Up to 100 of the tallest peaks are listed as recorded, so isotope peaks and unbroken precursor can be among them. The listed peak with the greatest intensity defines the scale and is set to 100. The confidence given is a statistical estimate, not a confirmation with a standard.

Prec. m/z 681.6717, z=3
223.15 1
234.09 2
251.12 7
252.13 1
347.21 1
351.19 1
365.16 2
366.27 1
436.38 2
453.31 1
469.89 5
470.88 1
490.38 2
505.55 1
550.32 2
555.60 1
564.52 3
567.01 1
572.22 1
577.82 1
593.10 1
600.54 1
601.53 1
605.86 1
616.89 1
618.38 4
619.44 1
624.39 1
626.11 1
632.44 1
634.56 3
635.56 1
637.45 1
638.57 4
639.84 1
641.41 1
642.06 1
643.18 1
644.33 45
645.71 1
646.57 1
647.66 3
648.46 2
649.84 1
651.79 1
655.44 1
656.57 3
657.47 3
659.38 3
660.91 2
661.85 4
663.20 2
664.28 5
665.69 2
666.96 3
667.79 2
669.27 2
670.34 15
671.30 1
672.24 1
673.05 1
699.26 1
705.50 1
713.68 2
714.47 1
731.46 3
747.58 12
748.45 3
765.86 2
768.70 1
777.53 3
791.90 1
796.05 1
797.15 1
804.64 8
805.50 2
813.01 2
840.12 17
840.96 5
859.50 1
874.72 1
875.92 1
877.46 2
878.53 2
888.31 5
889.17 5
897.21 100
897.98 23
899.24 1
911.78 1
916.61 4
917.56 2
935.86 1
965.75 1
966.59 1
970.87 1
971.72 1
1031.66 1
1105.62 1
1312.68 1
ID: none found
Precursor neutral mass: 2041.993 Da

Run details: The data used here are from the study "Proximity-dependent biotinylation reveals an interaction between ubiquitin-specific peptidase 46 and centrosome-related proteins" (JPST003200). The biological source of the sample is Mus musculus. The sample: strain: Neuro2a; material: cells; treatment: biotin; extract: streptavidin pull-down, SDS-PAGE gel slice, in-gel trypsin digest; method: nanoLC C18, LTQ-Orbitrap Velos Pro, data-dependent CID. Proteins were cut into peptides with trypsin. Fragment masses are of low resolution, good to about 0.5 m/z.